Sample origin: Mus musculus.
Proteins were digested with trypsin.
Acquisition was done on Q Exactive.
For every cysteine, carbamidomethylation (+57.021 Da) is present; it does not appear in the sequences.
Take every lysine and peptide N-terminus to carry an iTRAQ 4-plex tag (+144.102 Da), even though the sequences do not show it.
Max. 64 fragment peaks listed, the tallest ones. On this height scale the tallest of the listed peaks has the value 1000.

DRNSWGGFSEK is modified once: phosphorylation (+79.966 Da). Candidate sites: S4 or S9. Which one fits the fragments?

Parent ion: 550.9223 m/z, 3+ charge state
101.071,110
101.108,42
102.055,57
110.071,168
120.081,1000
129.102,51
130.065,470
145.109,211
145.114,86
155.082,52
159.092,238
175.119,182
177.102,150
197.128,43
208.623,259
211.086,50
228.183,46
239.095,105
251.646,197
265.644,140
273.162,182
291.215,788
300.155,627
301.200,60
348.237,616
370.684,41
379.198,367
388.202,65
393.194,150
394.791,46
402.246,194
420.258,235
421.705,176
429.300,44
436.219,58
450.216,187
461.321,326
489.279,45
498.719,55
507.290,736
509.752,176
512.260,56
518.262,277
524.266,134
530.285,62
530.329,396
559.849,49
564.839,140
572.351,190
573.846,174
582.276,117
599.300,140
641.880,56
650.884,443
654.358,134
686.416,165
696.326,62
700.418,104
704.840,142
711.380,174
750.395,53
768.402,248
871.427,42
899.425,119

Assigned site S4: DRNS[+79.9663]WGGFSEK. Evidence: y3 at 507.290, y5 at 711.380 and y6 at 768.402. Fits S4. Does not fit S9.

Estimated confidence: confident, 99%
Annotation: [(291.215, "y1"), (420.258, "y2"), (507.290, "y3"), (654.358, "y4"), (711.380, "y5"), (768.402, "y6"), (208.623, "b2^2"), (530.285, "b3"), (265.644, "b3^2"), (402.246, "y2-H2O"), (489.279, "y3-H2O"), (750.395, "y6-H2O"), (599.300, "b4-H3PO4"), (300.155, "b4-H3PO4^2"), (393.194, "b5-H3PO4^2"), (421.705, "b6-H3PO4^2"), (899.425, "b7-H3PO4"), (450.216, "b7-H3PO4^2"), (518.262, "prec-H3PO4^3"), (102.055, "imm E"), (120.081, "imm F"), (159.092, "imm W"), (145.109, "intact tag")]